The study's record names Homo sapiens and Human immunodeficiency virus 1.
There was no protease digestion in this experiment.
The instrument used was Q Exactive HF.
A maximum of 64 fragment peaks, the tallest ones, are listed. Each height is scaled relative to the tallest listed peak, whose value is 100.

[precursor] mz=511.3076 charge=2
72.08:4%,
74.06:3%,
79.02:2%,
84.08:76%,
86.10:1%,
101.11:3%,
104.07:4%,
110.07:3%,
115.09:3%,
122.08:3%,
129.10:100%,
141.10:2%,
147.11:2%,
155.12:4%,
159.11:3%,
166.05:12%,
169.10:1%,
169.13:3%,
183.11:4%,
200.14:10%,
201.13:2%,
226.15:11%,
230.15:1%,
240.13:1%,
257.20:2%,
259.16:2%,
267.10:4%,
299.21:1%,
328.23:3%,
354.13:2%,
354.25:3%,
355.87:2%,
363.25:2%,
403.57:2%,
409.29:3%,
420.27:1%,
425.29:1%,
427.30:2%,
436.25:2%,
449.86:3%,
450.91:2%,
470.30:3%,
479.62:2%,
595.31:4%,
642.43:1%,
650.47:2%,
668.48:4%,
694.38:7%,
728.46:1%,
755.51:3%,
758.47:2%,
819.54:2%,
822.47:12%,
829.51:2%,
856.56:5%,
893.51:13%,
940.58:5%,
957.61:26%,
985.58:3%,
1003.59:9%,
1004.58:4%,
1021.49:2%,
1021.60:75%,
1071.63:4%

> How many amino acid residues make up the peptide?
Residues: 9.

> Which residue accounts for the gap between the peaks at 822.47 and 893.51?
Gap: 71.04 | Match: alanine (A) | Residue mass: 71.04

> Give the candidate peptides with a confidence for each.
#1 KAKVKISTM[+15.9949] 0.99

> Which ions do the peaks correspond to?
ion	m/z
imm(K-NH3)	84.08
precursor+	1021.60
y8+	893.51
y1+	166.05
y7+	822.47
b2+	200.14
y6+	694.38
b8+	856.56
y2+	267.10
imm(V)	72.08
y5+	595.31
b2-NH3+	183.11
b6+	668.48
imm(T)	74.06
b3+	328.23
b4-H2O+	409.29
a1+	101.11
b7+	755.51
y3+	354.13
b4+	427.30
y8-CH4SO+	829.51
y7-CH4SO+	758.47
b6-H2O+	650.47
int AKV	299.21
imm(L/I)	86.10
b8-NH3++	420.27

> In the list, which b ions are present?
b2, b3, b4, b6, b7 and b8.

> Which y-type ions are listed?
y1, y2, y3, y5, y6, y7 and y8.

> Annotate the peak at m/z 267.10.
The peak at m/z 267.10 belongs to y2+, i.e. the last 2 residues (TM), charge 1+.